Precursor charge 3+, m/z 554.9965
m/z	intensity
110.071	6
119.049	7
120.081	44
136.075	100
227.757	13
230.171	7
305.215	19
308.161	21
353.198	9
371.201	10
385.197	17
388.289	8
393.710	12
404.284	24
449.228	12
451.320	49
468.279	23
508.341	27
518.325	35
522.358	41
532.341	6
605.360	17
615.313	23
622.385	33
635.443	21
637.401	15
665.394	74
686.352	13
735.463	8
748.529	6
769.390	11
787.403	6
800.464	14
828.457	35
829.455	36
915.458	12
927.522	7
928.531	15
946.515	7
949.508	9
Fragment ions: 136.075 [immonium Y]; 451.320 [y1]; 522.358 [y2]; 468.279 [b1]; 615.313 [b2]; 635.443 [y3]; 305.215 [cleaved tag]; 686.352 [b3]; 915.458 [b5]; 769.390 [b4-H2O]; 787.403 [b4]; 748.529 [y4]
Putative peptide: (+304.21)-YM(+15.99)ATQLLAK(+304.21), probability 99%
Modified residues: a TMTpro tag on the N-terminus, oxidation on M2 and a TMTpro tag on K9; Molecular formula: C63[13C]14H129N13[15N]4O20S; Monoisotopic mass: 1661.9672 Da; Share of listed intensity explained: 38%; Protein's organism: Homo sapiens

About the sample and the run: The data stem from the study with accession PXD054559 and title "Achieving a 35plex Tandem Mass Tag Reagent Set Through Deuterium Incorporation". The sample comes from Homo sapiens. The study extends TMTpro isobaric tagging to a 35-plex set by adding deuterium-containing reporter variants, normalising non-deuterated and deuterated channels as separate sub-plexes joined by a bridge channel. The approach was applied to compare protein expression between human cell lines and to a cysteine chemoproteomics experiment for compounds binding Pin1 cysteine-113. The enzyme used for digestion was trypsin. The spectra were recorded with HCD fragmentation.